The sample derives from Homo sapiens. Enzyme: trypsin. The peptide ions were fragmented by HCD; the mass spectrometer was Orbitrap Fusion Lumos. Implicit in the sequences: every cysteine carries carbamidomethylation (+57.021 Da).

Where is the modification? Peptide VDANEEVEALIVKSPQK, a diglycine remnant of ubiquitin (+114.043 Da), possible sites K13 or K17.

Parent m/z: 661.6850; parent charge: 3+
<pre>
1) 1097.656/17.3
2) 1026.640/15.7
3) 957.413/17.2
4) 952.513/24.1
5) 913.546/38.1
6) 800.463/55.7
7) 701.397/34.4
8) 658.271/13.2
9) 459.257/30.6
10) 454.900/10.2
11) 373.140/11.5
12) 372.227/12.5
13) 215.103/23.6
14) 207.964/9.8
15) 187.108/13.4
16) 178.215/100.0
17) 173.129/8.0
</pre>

The answer is K13, corresponding to VDANEEVEALIVK[+114.0429]SPQK. The assignment to K13 agrees with y3 at 372.227 and y4 at 459.257, while the assignment to K17 does not.

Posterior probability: 99%
Ion assignments:
372.227 → y3
459.257 → y4
701.397 → y5
800.463 → y6
913.546 → y7
1026.640 → y8
1097.656 → y9
215.103 → b2
658.271 → b6
957.413 → b9
187.108 → a2